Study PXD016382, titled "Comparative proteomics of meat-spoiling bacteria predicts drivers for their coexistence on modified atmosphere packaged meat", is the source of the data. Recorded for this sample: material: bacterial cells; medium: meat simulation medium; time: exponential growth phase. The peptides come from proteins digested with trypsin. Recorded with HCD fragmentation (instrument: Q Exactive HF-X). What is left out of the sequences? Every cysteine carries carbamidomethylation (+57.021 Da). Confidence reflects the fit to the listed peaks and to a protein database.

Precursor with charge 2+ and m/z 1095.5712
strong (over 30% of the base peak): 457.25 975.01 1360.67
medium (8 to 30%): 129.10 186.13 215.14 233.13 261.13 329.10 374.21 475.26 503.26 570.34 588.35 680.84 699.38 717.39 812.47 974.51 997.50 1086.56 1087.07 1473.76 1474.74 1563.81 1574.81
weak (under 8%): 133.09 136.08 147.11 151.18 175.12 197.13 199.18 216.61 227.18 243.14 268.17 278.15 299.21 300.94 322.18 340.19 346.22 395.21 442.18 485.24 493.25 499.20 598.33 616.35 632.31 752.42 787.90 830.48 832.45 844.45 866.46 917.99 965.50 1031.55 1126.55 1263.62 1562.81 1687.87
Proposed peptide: ELPYLTLPHEMNPFLGYR
Confidence: 99%
Modifications: none; Elemental formula: C103H152N24O27S; Explained intensity: 70%; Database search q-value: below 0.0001; Residues whose order the peaks leave open: E1-L2, P13-L15, G16-Y17
Fragment assignments: 175.12 is y1, 395.21 is y3, 752.42 is y6, 866.46 is y7, 997.50 is y8, 1126.55 is y9, 1263.62 is y10, 632.31 is y10²⁺, 1360.67 is y11, 680.84 is y11²⁺, 1473.76 is y12, 1574.81 is y13, 787.90 is y13²⁺, 1687.87 is y14, 844.45 is y14²⁺, 974.51 is y16²⁺, 243.14 is b2, 340.19 is b3, 503.26 is b4, 616.35 is b5, 717.39 is b6, 830.48 is b7, 965.50 is y16-H2O²⁺, 322.18 is b3-H2O, 485.24 is b4-H2O, 598.33 is b5-H2O, 699.38 is b6-H2O, 812.47 is b7-H2O, 215.14 is a2, 475.26 is a4, 588.35 is a5, 1086.56 is precursor-H2O²⁺, 1087.07 is precursor-NH3²⁺, 233.13 is internal-PY-CO, 261.13 is internal-PY, 374.21 is internal-LPY, 136.08 is Y immonium, 975.01 is y16²⁺ isotope